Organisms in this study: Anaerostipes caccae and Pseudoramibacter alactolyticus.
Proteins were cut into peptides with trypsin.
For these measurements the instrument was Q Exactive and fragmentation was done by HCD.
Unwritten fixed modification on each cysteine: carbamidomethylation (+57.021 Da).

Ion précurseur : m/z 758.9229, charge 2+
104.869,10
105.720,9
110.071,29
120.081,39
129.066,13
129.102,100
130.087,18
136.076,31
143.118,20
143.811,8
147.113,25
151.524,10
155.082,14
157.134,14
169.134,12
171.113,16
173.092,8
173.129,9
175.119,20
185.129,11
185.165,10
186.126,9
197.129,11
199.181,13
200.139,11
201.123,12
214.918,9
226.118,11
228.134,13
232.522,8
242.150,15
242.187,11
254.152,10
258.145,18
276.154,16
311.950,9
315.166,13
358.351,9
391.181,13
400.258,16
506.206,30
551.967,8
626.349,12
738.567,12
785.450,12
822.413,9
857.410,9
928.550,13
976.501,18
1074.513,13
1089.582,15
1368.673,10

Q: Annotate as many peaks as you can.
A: 147.113 y1 +K | 276.154 y2 +E | 391.181 y3 +D | 506.206 y4 +N[Deamidated] | 976.501 y8 | 1089.582 y9 +I | 200.139 b2 +KA | 315.166 b3 +D | 785.450 b7 | 129.102 y1-H2O | 130.087 y1-NH3 | 258.145 y2-H2O

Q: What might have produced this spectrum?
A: KADIIMILIN[Deamidated]DEK
Confidence: 99%
Could also be: none close

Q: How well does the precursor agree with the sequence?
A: Computed m/z 758.9182, giving +6.2 ppm error.

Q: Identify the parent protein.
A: Ketol-acid reductoisomerase (NADP(+)) (ilvC, B0MCX7, Anaerostipes caccae), residues 78 to 90.